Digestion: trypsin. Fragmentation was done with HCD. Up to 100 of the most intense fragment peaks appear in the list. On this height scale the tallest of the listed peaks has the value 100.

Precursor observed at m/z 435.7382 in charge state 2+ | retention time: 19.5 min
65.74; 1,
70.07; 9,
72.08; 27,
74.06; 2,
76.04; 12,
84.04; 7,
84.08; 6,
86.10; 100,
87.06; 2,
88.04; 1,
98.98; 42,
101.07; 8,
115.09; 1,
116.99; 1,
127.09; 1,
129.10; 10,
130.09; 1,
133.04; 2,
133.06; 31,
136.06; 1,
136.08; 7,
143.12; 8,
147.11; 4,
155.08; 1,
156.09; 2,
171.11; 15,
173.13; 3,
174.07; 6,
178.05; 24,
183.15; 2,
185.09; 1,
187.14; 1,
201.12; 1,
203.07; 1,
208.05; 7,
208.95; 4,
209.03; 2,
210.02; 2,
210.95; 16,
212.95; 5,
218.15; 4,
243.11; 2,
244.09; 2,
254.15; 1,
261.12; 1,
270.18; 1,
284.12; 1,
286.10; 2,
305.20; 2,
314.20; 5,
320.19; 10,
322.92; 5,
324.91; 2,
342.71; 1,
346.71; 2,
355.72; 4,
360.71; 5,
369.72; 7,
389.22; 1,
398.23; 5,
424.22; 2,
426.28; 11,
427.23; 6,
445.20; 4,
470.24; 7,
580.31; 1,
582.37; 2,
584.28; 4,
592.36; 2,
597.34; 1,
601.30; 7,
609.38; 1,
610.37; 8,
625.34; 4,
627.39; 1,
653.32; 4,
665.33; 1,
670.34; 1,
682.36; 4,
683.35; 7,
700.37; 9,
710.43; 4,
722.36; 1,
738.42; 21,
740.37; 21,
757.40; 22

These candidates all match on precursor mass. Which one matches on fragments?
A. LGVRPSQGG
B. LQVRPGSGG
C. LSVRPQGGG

A fits best. Match counts for b and y ions: 14 for A, 6 for B and 7 for C.

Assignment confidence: 90%
Peaks accounted for: 86.10 [imm. L/I], 133.06 [y2], 72.08 [imm. V], 757.40 [y8], 738.42 [b7], 740.37 [y8-NH3], 171.11 [b2], 76.04 [y1], 426.28 [b4], 70.07 [imm. P], 700.37 [y7], 610.37 [b6], 143.12 [a2], 101.07 [imm. Q], 84.04 [imm. Q-NH3], 601.30 [y6], 369.72 [b7++], 683.35 [y7-NH3], 427.23 [precursor-NH3++], 360.71 [b7-H2O++], 398.23 [b8++], 584.28 [y6-NH3], 682.36 [y7-H2O], 710.43 [a7], 445.20 [y5], 243.11 [y3-H2O], 582.37 [a6], 592.36 [b6-H2O], 244.09 [y3-NH3], 261.12 [y3], 270.18 [b3], 185.09 [int(PS)], 389.22 [b8-H2O++]